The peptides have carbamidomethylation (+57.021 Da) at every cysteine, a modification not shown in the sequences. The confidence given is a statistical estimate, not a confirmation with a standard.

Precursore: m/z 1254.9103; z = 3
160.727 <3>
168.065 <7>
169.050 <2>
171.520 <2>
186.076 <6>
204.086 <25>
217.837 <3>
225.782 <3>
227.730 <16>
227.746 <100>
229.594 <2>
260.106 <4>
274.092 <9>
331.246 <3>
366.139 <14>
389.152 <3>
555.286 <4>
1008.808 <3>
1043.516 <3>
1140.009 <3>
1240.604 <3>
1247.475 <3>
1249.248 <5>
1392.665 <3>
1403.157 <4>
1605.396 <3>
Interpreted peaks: 1247.48 is y10 | 1403.16 is y24^2+ | 260.11 is b2 | 389.15 is b3 | 1249.25 is precursor-17^3+
First choice: MQELNNDINLQQTVIYQASQALNCCVDEEHGK [possible, 60%]
Precursor neutral mass: 3761.709 Da

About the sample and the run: Peptides were generated by digestion with trypsin. Note that fragmentation was by HCD.